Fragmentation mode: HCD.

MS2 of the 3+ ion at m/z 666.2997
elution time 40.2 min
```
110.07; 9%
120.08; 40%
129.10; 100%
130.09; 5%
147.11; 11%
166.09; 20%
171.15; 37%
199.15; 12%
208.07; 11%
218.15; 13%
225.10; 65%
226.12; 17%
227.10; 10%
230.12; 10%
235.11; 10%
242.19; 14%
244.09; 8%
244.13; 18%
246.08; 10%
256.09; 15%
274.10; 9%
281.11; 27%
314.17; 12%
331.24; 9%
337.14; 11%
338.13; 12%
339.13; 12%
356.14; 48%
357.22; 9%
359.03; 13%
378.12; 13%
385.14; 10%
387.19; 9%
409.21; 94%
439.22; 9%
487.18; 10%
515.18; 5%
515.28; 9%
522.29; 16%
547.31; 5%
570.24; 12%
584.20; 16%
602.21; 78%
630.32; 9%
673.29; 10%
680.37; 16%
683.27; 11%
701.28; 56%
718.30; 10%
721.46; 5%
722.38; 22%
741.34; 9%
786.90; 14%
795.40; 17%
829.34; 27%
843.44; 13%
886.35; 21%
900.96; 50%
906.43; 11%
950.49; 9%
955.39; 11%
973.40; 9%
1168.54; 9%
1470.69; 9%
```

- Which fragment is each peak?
  110.07 (Imm-H) | 120.08 (Imm-F) | 166.09 (y1+) | 225.10 (b2+) | 230.12 (int(TQ)) | 242.19 (int(IK)) | 244.09 (b4++) | 244.13 (int(KD)) | 256.09 (int(DSA-H2O)) | 274.10 (int(DSA)) | 281.11 (y2+) | 338.13 (b3-H2O+) | 356.14 (b3+) | 357.22 (int(IKD)) | 378.12 (int(MMD)) | 387.19 (int(DSAI)) | 409.21 (y3+) | 487.18 (b4+) | 515.18 (int(HMMD)) | 522.29 (y4+) | 584.20 (b5-H2O+) | 602.21 (b5+) | 673.29 (a6+) | 680.37 (y6+) | 683.27 (b6-H2O+) | 701.28 (b6+) | 795.40 (y7+) | 829.34 (b7+) | 886.35 (b8+) | 906.43 (y8-NH3+) | 955.39 (b9-H2O+) | 973.40 (b9+)

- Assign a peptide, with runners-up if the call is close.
  SHMMDVQGSTQDSAIKDF 99%

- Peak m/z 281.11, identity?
  The signal at m/z 281.11 corresponds to y2+, namely the last 2 residues (DF), charge 1+.

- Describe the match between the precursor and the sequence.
  The deviation from the calculated m/z of 666.2962 is +5.3 ppm.